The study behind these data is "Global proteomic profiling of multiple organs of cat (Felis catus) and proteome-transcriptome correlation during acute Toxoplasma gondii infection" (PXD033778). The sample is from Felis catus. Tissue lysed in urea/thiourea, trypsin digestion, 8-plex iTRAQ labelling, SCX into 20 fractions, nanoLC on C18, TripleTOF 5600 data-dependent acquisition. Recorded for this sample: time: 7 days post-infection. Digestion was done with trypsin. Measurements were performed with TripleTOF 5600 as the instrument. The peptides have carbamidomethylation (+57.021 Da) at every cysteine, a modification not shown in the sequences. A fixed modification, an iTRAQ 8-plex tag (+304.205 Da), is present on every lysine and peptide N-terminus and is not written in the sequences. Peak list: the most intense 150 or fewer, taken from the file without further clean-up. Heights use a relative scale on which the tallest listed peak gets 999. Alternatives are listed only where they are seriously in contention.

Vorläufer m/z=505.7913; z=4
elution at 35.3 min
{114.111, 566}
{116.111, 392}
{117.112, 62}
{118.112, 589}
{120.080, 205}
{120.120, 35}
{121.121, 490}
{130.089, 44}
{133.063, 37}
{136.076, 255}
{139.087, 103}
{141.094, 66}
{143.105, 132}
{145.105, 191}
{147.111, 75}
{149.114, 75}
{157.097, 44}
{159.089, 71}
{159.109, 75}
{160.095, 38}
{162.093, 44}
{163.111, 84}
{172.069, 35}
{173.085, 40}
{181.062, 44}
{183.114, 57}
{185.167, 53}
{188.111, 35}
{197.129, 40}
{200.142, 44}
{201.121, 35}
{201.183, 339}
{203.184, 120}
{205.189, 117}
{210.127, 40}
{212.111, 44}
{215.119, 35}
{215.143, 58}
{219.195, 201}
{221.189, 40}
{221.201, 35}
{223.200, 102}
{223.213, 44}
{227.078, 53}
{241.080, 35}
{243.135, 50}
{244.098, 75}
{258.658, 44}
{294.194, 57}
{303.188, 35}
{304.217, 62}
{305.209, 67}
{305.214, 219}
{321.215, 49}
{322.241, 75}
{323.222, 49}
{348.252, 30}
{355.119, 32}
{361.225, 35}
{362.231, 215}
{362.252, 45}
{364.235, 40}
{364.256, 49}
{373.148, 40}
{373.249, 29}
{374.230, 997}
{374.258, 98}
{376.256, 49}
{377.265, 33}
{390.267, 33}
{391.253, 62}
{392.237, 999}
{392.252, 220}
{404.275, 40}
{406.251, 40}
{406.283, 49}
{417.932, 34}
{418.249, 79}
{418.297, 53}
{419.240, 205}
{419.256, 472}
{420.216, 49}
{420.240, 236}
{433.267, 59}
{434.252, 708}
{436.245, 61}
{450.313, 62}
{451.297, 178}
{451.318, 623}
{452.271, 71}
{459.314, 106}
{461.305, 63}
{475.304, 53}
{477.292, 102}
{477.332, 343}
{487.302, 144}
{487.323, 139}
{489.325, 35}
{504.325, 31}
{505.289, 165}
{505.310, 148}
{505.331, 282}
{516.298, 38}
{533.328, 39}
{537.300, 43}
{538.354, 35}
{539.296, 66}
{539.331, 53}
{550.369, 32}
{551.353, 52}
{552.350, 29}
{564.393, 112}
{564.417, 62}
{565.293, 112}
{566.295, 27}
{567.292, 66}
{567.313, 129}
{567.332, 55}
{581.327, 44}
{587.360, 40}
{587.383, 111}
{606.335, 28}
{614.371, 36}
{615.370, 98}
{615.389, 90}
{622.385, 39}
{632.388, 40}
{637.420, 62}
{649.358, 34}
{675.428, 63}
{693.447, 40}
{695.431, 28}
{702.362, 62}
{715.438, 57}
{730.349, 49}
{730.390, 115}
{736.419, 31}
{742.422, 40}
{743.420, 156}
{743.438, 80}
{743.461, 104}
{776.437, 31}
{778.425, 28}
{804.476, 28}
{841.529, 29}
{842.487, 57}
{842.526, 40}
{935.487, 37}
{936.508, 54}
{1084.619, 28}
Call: GGPVQVLEDQELK
Conf.: strong, 90%
Lower-ranked matches: nothing close
Modifications: only the fixed ones; Molecular formula: C75[13C]14H150N22[15N]2O28; Error: -5.0 ppm; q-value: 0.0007; Protein match: Methanethiol oxidase (SELENBP1, A0ABI7Z859); Protein's organism: Felis catus
Ion assignments: 114.111 tag reporter, 116.111 tag reporter, 117.112 tag reporter, 118.112 tag reporter, 120.120 tag reporter, 121.121 tag reporter, 305.209 cleaved tag, 362.231 b1, 391.253 a2, 419.256 b2, 451.318 y1, 516.298 b3, 564.393 y2, 581.327 y7-NH3++, 615.370 b4, 675.428 y3-H2O, 693.447 y3, 715.438 a5, 743.438 b5, 804.476 y4-NH3, 842.487 b6, 936.508 y5, 1084.619 b8